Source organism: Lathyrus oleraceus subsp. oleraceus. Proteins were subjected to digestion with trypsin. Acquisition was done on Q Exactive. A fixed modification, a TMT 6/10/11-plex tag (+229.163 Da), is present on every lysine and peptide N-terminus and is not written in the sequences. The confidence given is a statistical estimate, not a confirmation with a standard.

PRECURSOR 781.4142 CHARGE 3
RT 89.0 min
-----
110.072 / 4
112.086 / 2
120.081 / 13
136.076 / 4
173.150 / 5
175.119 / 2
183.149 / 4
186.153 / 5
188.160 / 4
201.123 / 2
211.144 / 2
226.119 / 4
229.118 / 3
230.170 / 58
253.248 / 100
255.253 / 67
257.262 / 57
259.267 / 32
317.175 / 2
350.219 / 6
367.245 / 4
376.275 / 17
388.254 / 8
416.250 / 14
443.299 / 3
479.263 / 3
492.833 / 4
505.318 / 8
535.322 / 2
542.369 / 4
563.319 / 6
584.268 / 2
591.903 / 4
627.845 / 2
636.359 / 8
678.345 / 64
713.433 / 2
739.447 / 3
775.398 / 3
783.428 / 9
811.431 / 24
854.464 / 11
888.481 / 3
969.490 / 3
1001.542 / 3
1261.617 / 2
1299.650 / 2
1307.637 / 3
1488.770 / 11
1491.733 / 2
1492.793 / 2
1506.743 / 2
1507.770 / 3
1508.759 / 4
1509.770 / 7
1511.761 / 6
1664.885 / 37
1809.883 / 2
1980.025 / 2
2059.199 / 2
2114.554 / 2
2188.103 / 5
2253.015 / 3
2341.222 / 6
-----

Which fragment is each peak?
y1	376.275
y2	505.318
y3	636.359
y4	783.428
y5	854.464
y6	969.490
y12	1664.885
b1	416.250
b2	563.319
b3	678.345
b4	775.398
b5	888.481
b10	1488.770
a1	388.254
a2	535.322
internal-PLR	367.245
Imm-R-NH3	112.086
Imm-F	120.081
intact tag	230.170

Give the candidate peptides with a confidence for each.
  WFDPLRESLDAFMEK: confident